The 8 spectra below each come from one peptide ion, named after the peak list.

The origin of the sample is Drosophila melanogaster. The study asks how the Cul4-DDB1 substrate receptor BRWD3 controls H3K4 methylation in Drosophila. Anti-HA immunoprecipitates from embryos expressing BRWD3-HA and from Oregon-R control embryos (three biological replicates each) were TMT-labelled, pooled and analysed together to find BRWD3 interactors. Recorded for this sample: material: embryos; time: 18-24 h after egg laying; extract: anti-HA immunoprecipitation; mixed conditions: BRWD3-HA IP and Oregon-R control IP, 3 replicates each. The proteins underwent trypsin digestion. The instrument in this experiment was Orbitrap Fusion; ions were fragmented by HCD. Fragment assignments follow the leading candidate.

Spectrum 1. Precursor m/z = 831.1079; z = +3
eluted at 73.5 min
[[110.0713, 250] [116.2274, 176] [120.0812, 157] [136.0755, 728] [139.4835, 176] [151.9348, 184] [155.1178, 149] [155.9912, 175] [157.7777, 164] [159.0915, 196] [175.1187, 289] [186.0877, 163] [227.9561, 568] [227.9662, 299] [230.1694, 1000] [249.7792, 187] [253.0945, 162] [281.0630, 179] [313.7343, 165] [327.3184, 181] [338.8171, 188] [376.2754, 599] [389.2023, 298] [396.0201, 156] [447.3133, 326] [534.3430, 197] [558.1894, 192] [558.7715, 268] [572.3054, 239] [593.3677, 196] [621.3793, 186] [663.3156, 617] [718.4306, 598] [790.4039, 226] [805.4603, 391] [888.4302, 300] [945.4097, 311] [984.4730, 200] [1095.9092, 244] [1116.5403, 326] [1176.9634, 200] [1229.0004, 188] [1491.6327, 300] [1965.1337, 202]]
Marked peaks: {"y1 +K(+229.16)": 376.2754, "y2 +A": 447.3133, "y3 +S": 534.3430, "y4 +S": 621.3793, "y5 +P": 718.4306, "y6 +S": 805.4603, "b3 +(+229.16)-LC(+57.02)C(+57.02)": 663.3156, "b5 +PQ": 888.4302, "b7 +ID": 1116.5403, "tag ion": 230.1694}
Leading candidate: (+229.16)-LC(+57.02)C(+57.02)PQIDLASLGQSPSSAK(+229.16) picked at isotope +1
Probability: 99%
Modified residues: a TMT 6/10/11-plex tag on the N-terminus, carbamidomethylation on C2, carbamidomethylation on C3 and a TMT 6/10/11-plex tag on K19
Formula: C100[13C]8H182N26[15N]2O34S2
Bonds covered: 9 of 18
Precursor neutral mass: 2490.302 Da (M+1 peak)

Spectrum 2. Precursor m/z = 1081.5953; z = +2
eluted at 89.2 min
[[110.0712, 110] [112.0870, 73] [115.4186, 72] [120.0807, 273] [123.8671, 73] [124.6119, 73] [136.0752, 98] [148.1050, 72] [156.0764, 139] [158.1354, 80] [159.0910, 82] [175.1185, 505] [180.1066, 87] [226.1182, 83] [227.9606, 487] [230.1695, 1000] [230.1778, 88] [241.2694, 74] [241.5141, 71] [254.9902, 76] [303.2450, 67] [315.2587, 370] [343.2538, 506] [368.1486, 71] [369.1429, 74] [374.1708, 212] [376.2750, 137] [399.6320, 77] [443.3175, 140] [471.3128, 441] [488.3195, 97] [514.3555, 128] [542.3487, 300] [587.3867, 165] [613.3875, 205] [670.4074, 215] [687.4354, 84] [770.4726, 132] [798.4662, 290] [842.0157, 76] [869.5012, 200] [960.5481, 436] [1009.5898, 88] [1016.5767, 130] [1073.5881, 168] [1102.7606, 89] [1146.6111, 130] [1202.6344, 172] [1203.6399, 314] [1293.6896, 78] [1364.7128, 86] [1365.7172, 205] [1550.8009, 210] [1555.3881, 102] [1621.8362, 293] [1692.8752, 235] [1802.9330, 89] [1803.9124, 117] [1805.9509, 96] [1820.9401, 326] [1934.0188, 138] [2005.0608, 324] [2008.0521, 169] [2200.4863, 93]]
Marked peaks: {"y1 +R": 175.1185, "y4 +SIL": 488.3195, "y5 +V": 587.3867, "y8 +PFE": 960.5481, "y10 +GE": 1146.6111, "y11 +F": 1293.6896, "y12 +A": 1364.7128, "b1 +(+229.16)-L": 343.2538, "b2 +Q": 471.3128, "b3 +A": 542.3487, "b4 +A": 613.3875, "b5 +G": 670.4074, "b6 +Q": 798.4662, "b7 +A": 869.5012, "b8 +F": 1016.5767, "b9 +G": 1073.5881, "b10 +E": 1202.6344, "a1": 315.2587, "a2": 443.3175, "a3": 514.3555, "a6": 770.4726, "int. EPF": 374.1708, "imm(R-NH3)": 112.0870, "imm(F)": 120.0807, "tag ion": 230.1695}
Leading candidate: (+229.16)-LQAAGQAFGEPFEVSILR
Probability: 99%
Modified residues: a TMT 6/10/11-plex tag on the N-terminus
Formula: C96[13C]4H157N24[15N]O28
Mass error: +1.2 ppm
Bonds covered: 13 of 17
Precursor neutral mass: 2161.176 Da

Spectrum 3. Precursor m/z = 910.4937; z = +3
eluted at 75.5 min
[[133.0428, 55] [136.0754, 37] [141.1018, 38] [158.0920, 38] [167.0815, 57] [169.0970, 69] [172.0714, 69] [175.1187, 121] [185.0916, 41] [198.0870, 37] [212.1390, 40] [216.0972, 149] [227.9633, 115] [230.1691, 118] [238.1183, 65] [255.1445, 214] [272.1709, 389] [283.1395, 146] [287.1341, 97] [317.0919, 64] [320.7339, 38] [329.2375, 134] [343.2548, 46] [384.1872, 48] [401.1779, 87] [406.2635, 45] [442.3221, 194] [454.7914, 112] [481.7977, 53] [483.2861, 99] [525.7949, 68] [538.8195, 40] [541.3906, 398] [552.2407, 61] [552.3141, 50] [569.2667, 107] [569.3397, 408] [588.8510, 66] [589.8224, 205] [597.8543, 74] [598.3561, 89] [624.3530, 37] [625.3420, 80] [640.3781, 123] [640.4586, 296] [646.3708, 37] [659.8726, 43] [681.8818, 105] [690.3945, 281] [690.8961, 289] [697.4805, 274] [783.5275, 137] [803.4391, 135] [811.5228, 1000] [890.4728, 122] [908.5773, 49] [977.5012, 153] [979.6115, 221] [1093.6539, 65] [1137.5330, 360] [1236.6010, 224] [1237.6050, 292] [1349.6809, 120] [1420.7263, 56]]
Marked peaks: {"y1 +R": 175.1187, "y2 +P": 272.1709, "y5 +PSI": 569.3397, "y6 +A": 640.3781, "y7 +Y": 803.4391, "y8 +S": 890.4728, "y9 +S": 977.5012, "y10 +C(+57.02)": 1137.5330, "y10++": 569.2667, "y11 +V": 1236.6010, "y12 +L": 1349.6809, "y13 +A": 1420.7263, "b1 +(+229.16)-V": 329.2375, "b2 +L": 442.3221, "b3 +V": 541.3906, "b4 +V": 640.4586, "b5 +G": 697.4805, "b6 +N": 811.5228, "b7 +P": 908.5773, "b8 +A": 979.6115, "b9 +N": 1093.6539, "y1-NH3": 158.0920, "y2-NH3": 255.1445, "y5-NH3": 552.3141, "a6": 783.5275, "int. PA-CO": 141.1018, "int. PS-H2O": 167.0815, "int. PA": 169.0970, "int. GN": 172.0714, "int. PS": 185.0916, "int. NT-H2O": 198.0870, "int. NT": 216.0972, "int. NPA": 283.1395, "int. ANT": 287.1341, "int. PANT": 384.1872, "int. ANTN": 401.1779, "imm(C(cam))": 133.0428, "imm(Y)": 136.0754, "tag ion": 230.1691, "y11 isotope": 1237.6050}
Leading candidate: (+229.16)-VLVVGNPANTNALVC(+57.02)SSYAPSIPR picked at isotope +1
Probability: 99%
Modified residues: a TMT 6/10/11-plex tag on the N-terminus and carbamidomethylation on C15
Formula: C117[13C]4H199N32[15N]O36S
Bonds covered: 20 of 23
Precursor neutral mass: 2728.459 Da (M+1 peak)

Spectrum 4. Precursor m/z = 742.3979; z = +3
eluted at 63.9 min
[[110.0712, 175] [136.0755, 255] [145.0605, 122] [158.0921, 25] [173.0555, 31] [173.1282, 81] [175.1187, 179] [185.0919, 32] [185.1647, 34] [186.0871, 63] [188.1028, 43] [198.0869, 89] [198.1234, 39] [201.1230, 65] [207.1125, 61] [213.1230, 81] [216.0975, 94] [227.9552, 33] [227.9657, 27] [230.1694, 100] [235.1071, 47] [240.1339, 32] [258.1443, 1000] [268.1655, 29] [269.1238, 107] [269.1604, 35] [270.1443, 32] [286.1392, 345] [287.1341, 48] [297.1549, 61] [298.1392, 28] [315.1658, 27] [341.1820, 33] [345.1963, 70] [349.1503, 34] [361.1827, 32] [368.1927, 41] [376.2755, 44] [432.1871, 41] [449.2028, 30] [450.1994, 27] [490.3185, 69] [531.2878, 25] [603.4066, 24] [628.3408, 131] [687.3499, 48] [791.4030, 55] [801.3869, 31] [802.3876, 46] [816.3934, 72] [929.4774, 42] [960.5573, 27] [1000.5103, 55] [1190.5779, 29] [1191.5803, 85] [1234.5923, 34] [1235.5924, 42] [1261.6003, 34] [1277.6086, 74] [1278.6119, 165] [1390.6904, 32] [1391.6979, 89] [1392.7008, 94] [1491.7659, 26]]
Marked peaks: {"y1 +K(+229.16)": 376.2755, "y2 +N": 490.3185, "y3 +I": 603.4066, "y6 +DEL": 960.5573, "b1 +(+229.16)-N(+0.98)": 345.1963, "b4 +LND": 687.3499, "b5 +E": 816.3934, "b6 +I": 929.4774, "b7 +A": 1000.5103, "imm(H)": 110.0712, "tag ion": 230.1694}
Leading candidate: (+229.16)-N(+0.98)LNDEIAHQDELINK(+229.16)
Probability: 85%
Modified residues: a TMT 6/10/11-plex tag on the N-terminus, deamidation on N1 and a TMT 6/10/11-plex tag on K15
Formula: C90[13C]8H159N23[15N]2O33
Mass error: -1.0 ppm
Bonds covered: 9 of 14
Precursor neutral mass: 2224.172 Da

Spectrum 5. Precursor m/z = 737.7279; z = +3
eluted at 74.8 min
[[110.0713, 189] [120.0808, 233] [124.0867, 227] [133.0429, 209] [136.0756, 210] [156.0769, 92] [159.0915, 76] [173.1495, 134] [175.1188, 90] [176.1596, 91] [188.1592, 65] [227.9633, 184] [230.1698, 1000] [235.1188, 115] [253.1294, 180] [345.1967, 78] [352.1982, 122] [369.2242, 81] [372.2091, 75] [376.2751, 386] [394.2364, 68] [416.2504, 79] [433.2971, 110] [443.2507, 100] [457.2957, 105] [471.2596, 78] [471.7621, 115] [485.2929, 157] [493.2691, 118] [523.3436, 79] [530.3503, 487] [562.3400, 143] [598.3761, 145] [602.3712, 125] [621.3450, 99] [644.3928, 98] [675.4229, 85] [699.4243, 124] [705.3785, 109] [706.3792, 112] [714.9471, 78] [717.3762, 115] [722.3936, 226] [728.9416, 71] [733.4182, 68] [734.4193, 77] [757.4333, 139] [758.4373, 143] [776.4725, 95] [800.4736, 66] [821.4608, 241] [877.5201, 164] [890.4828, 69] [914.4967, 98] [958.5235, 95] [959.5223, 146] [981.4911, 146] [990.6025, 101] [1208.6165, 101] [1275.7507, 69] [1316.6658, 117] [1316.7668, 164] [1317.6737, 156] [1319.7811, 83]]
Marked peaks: {"y1 +K(+229.16)": 376.2751, "y2 +G": 433.2971, "y3 +P": 530.3503, "y4 +N": 644.3928, "b3 +(+229.16)-YLD": 621.3450, "b4 +T": 722.3936, "b5 +V": 821.4608, "b6 +C(+57.02)": 981.4911, "b8 +LN": 1208.6165, "y7-NH3++": 493.2691, "imm(C(cam))": 133.0429, "imm(Y)": 136.0756, "tag ion": 230.1698}
Leading candidate: (+229.16)-YLDTVC(+57.02)LNMVQNPGK(+229.16) picked at isotope +1
Probability: 98%
Modified residues: a TMT 6/10/11-plex tag on the N-terminus, carbamidomethylation on C6 and a TMT 6/10/11-plex tag on K15
Formula: C91[13C]8H162N22[15N]2O28S2
Bonds covered: 9 of 14
Precursor neutral mass: 2210.162 Da (M+1 peak)

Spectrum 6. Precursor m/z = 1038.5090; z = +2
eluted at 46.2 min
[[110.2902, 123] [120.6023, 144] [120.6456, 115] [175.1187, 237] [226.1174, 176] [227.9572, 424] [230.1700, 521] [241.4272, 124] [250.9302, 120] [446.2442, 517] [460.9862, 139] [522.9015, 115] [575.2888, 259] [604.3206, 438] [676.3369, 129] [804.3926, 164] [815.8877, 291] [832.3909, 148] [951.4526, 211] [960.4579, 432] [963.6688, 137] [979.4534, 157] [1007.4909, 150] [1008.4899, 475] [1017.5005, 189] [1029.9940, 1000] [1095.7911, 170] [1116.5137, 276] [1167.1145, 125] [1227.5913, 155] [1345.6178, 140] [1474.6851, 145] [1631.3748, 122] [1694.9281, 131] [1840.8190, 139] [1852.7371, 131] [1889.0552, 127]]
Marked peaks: {"y1 +R": 175.1187, "y5": 604.3206, "y13++": 815.8877, "b2 +(+229.16)-TD": 446.2442, "b3 +E": 575.2888, "b5 +EQ": 832.3909, "b6 +F": 979.4534, "b7 +H": 1116.5137, "b14++": 951.4526, "y10-NH3": 1227.5913, "a5": 804.3926, "precursor-NH3++": 1029.9940, "int. PQ": 226.1174, "tag ion": 230.1700}
Leading candidate: (+229.16)-TDEEQFHAERPQFGR
Probability: 99%
Modified residues: a TMT 6/10/11-plex tag on the N-terminus
Formula: C87[13C]4H135N26[15N]O29
Mass error: +0.5 ppm
Bonds covered: 7 of 14
Precursor neutral mass: 2075.003 Da

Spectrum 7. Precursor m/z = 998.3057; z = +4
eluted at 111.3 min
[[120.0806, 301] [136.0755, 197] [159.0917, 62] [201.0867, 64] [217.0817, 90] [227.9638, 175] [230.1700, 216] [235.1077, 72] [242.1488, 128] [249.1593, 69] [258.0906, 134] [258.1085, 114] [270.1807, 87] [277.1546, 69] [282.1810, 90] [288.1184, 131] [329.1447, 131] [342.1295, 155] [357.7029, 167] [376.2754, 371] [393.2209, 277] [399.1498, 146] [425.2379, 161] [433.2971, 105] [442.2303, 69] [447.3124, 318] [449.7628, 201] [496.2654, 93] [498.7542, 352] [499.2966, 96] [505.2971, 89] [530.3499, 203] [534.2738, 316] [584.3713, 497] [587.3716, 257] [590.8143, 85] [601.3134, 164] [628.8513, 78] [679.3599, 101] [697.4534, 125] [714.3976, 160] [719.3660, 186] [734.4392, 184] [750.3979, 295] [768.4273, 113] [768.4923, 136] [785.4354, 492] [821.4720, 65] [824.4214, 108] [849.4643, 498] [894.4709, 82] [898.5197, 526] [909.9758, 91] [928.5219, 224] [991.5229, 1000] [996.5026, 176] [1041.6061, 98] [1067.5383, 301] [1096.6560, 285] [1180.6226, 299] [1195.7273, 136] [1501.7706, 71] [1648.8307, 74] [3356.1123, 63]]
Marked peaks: {"y1 +K(+229.16)": 376.2754, "y2 +G": 433.2971, "y3 +P": 530.3499, "y4 +G": 587.3716, "y5 +F": 734.4392, "y6 +C(+57.02)": 894.4709, "y7 +P": 991.5229, "y7++": 496.2654, "b3 +(+229.16)-ENQ": 601.3134, "b4 +I": 714.3976, "b5 +A": 785.4354, "b6 +L": 898.5197, "b8 +VV": 1096.6560, "b9 +V": 1195.7273, "int. ALG": 242.1488, "int. PLA": 282.1810, "int. PED": 342.1295, "int. GPED": 399.1498, "imm(F)": 120.0806, "tag ion": 230.1700}
Leading candidate: (+229.16)-ENQIALVVVGPEDPLALGLGDVLQSAGIPC(+57.02)FGPGK(+229.16) picked at isotope +1
Probability: 90%
Modified residues: a TMT 6/10/11-plex tag on the N-terminus, carbamidomethylation on C30 and a TMT 6/10/11-plex tag on K35
Formula: C174[13C]8H296N42[15N]2O53S
Bonds covered: 13 of 34
Precursor neutral mass: 3989.194 Da (M+1 peak)

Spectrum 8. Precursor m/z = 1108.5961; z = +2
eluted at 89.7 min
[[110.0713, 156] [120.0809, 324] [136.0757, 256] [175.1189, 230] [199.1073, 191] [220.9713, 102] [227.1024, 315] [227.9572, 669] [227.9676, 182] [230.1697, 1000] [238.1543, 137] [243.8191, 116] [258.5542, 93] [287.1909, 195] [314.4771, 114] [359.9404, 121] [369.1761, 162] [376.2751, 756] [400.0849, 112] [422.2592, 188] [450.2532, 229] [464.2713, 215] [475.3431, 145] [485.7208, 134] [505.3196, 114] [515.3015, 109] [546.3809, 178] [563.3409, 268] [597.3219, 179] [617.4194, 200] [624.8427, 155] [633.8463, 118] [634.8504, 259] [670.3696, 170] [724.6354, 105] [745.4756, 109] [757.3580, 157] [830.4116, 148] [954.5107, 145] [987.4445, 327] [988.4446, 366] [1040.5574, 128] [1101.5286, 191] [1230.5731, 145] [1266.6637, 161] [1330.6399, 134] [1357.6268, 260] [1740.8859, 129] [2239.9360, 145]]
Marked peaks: {"y1 +K(+229.16)": 376.2751, "y2 +V": 475.3431, "y3 +A": 546.3809, "y4 +A": 617.4194, "y5 +Q": 745.4756, "b1 +(+229.16)-G": 287.1909, "b2 +Y": 450.2532, "b3 +F": 597.3219, "b4 +C(+57.02)": 757.3580, "b6 +TE": 987.4445, "b9 +IEQ": 1357.6268, "a2": 422.2592, "imm(F)": 120.0809, "imm(Y)": 136.0757, "tag ion": 230.1697, "b6 isotope": 988.4446}
Leading candidate: (+229.16)-GYFC(+57.02)TEIEQLQAAVK(+229.16) picked at isotope +1
Probability: 99%
Modified residues: a TMT 6/10/11-plex tag on the N-terminus, carbamidomethylation on C4 and a TMT 6/10/11-plex tag on K15
Formula: C94[13C]8H161N21[15N]2O29S
Bonds covered: 11 of 14
Precursor neutral mass: 2215.178 Da (M+1 peak)